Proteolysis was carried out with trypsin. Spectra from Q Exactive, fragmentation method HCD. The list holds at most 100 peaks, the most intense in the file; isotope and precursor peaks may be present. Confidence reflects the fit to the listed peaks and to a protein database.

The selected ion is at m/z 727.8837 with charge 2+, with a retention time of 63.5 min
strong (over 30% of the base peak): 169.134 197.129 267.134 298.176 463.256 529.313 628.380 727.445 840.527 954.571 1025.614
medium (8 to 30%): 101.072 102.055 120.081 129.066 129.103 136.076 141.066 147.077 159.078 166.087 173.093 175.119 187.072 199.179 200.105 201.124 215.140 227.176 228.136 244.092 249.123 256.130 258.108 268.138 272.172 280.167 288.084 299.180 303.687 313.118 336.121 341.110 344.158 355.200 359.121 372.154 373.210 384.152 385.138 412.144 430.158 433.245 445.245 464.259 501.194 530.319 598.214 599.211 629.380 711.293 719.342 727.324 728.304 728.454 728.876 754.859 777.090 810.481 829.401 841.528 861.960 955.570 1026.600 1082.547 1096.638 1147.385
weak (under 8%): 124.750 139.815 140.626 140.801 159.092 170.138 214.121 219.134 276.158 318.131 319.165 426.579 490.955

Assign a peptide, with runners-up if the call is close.
1. AGDDAANLVVRPGTV (99%)

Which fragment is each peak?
[(101.072, "a2"), (129.066, "b2"), (141.066, "int. GT-H2O"), (159.078, "int. GT"), (187.072, "int. DA"), (201.124, "y2-H2O"), (219.134, "y2"), (228.136, "int. NL"), (244.092, "b3"), (256.130, "int. PGT"), (258.108, "int. DAA"), (276.158, "y3"), (288.084, "int. GDD"), (341.110, "b4-H2O"), (355.200, "y4-H2O"), (359.121, "b4"), (372.154, "int. DAAN"), (373.210, "y4"), (412.144, "b5-H2O"), (430.158, "b5"), (501.194, "b6"), (529.313, "y5"), (530.319, "y5 M+1"), (598.214, "b7-NH3"), (628.380, "y6"), (629.380, "y6 M+1"), (711.293, "b8-NH3"), (840.527, "y8"), (841.528, "y8 M+1"), (954.571, "y9"), (955.570, "y9 M+1"), (1025.614, "y10"), (1082.547, "b11"), (1096.638, "y11")]

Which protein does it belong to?
Molybdopterin biosynthesis protein CNX1 (Mp_6g16140, A0AAF6BSL3), residues 90 to 104.